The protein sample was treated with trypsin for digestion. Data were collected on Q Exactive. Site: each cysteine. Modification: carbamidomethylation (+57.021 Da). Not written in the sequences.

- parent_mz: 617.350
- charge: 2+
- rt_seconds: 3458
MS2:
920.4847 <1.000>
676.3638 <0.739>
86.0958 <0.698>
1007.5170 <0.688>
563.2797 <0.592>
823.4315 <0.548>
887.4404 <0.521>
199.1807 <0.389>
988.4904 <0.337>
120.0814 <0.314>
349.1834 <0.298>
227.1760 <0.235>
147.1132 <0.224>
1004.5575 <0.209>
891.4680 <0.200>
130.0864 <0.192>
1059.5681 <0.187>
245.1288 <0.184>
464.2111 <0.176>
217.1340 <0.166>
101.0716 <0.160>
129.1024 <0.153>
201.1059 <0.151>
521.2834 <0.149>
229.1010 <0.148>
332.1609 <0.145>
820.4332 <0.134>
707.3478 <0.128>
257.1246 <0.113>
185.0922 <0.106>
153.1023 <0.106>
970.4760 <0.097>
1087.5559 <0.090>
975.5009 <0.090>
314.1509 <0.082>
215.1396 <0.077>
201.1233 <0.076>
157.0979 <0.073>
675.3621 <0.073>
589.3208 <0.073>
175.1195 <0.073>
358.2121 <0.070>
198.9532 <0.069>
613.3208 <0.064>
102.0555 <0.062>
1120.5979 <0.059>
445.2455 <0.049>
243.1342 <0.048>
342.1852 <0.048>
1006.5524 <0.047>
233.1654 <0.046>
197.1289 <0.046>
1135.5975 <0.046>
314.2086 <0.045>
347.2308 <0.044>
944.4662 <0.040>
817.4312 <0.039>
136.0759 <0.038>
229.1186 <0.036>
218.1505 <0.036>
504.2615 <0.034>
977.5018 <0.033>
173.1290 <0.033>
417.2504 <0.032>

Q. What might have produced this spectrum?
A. LLSPFIVDSSR
Assignment confidence: 90%
Close rivals: -

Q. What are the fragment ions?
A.
ion	m/z
y1	175.1195
y3	349.1834
y4	464.2111
y5	563.2797
y6	676.3638
y7	823.4315
y8	920.4847
y9	1007.5170
y9++	504.2615
y10	1120.5979
b2	227.1760
b3	314.2086
b10	1059.5681
y3-NH3	332.1609
a2	199.1807
internal SP-CO	157.0979
internal LS-CO	173.1290
internal SP	185.0922
internal LS	201.1233
internal PF-CO	217.1340
internal PF	245.1288
internal PFI	358.2121
internal LSPF	445.2455
Imm-L/I	86.0958
Imm-F	120.0814

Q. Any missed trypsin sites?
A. Zero missed sites.

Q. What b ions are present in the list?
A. b2, b3 and b10.

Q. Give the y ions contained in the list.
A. y1, y3, y4, y5, y6, y7, y8, y9 and y10.